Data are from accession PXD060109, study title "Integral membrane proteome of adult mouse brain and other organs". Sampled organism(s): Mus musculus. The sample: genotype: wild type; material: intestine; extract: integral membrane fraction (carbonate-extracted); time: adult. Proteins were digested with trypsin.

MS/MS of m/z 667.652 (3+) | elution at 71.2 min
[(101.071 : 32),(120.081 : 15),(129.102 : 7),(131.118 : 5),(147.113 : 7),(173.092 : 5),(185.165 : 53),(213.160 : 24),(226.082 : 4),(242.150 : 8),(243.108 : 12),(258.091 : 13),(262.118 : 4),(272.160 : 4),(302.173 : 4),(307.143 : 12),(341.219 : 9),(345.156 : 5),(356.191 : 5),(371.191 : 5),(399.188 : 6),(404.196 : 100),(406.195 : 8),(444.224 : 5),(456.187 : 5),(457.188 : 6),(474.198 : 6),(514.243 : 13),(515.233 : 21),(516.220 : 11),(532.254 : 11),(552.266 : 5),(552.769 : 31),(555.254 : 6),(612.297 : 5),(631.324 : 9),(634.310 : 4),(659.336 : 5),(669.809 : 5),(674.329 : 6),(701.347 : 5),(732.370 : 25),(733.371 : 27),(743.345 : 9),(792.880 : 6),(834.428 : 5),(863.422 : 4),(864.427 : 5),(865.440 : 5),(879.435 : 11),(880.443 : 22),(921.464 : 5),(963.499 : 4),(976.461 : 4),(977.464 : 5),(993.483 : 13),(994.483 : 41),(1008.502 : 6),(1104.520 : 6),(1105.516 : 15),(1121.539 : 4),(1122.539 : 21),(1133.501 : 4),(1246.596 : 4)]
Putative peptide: ESSLVFDSQSSSISN(deam)KER
Confidence: 85%
Alternative assignments: none of these [15%]
Mods: deamidation on N15 | Elemental formula: C82H133N23O35 | Theoretical neutral mass: 1999.9334 Da | Bonds covered: 8 of 17 | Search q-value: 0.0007 | Taxon: Mus musculus | Precursor neutral mass: 1999.934 Da
Peak annotations: 101.07 immonium Q; 120.08 immonium F; 399.19 b4-H2O; 612.30 y11^2; 634.31 y5; 669.81 y12^2; 743.35 y13^2; 792.88 y14^2; 834.43 y7; 921.46 y8; 1008.50 y9